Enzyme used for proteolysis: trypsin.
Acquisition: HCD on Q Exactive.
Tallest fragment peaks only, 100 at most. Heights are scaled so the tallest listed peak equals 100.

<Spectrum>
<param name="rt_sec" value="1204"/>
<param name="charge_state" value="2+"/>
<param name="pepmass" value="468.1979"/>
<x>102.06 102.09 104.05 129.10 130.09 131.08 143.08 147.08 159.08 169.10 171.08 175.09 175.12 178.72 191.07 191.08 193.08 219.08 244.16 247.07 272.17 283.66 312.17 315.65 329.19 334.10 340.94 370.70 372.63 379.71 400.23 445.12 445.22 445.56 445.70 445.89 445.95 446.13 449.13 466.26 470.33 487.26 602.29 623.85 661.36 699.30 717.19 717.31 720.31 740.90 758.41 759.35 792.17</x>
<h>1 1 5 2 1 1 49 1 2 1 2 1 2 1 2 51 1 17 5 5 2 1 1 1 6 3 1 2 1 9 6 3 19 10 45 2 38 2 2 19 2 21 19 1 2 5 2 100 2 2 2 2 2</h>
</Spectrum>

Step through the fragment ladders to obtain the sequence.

Charge 2+ and m/z 468.1979 put the neutral mass of the precursor at 934.381 Da.

For the y series, read from the C-terminus and start from water plus a proton (19.018):
y1 175.12: +156.10 = R
y2 272.17: +97.05 = P
y3 329.19: +57.02 = G
y4 400.23: +71.04 = A
y5 487.26: +87.03 = S
y6 602.29: +115.03 = D
y7 717.31: +115.02 = D
Gap from the last y ion to MH+: 218.08 = maybe A + M(+15.99), or M + S; order not shown

b ladder, starting at 1.007 for a proton, read from the N-terminus:
b2 219.08: +218.07 = maybe A + M(+15.99), or M + S; order not shown
b3 334.10: +115.02 = D
b4 449.13: +115.03 = D

These singly charged ions give only part of the sequence: {218.07}DDSAGPR.

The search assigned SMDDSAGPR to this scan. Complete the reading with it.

218.07 = SM (calculated 218.073)
Peptide mass: 934.381 Da (calculated).

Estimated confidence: 0.99
Annotation:
| m/z | ion |
|---|---|
| 175.12 | y1 +R |
| 272.17 | y2 +P |
| 329.19 | y3 +G |
| 400.23 | y4 +A |
| 487.26 | y5 +S |
| 602.29 | y6 +D |
| 717.31 | y7 +D |
| 219.08 | b2 +SM |
| 334.10 | b3 +D |
| 449.13 | b4 +D |
| 312.17 | y3-17 |
| 699.30 | y7-18 |
| 191.08 | a2 |
| 131.08 | int(SA-28) |
| 159.08 | int(SA) |
| 247.07 | int(MD) |
| 104.05 | imm(M) |